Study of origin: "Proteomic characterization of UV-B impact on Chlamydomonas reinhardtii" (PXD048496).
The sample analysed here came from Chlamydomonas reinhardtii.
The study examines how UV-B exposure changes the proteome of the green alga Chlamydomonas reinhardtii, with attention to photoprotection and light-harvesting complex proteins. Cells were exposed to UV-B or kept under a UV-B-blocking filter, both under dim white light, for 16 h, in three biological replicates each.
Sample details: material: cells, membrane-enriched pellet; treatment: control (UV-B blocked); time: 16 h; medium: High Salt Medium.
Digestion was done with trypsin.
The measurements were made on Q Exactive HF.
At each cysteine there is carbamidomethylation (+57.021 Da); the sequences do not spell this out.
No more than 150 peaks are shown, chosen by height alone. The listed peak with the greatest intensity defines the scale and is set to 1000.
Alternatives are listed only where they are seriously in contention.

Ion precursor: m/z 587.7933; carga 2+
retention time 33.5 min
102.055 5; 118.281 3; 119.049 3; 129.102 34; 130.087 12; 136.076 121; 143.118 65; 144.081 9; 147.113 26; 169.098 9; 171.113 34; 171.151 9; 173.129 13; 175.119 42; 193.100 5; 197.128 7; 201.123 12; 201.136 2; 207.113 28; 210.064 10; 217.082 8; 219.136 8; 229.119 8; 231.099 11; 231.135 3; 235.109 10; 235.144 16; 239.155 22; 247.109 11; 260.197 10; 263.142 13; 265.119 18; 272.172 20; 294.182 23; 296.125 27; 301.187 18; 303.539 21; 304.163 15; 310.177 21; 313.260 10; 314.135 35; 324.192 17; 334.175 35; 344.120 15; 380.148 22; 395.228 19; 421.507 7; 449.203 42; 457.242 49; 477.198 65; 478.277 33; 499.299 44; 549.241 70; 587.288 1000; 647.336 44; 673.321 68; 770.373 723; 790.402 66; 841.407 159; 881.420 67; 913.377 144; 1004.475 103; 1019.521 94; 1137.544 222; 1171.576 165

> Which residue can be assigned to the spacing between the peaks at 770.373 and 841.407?
The distance between the peaks is 71.034, which fits the residue mass of alanine (A), 71.037.

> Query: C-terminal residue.
Lysine [K].

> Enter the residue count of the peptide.
10 residues long.

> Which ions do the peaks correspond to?
- y1, 147.11
- y2, 294.18
- y3, 457.24
- y5, 673.32
- y6, 770.37
- y7, 841.41
- y8, 1004.48
- b2, 171.11
- b3, 334.18
- y1-H2O, 129.10
- y1-NH3, 130.09
- a2, 143.12
- internal-AP, 169.10
- internal-YA-CO, 207.11
- internal-SE, 217.08
- internal-YA, 235.11
- internal-PSE-H2O, 296.13
- internal-PSE, 314.14
- internal-SEY, 380.15
- internal-PSEY, 477.20
- immonium E, 102.06
- immonium Y, 136.08

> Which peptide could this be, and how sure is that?
AVYAPSEYFK (99%)

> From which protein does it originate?
Uncharacterized protein (CHLRE_03g157700v5, A8J7H8), residues 12 to 21.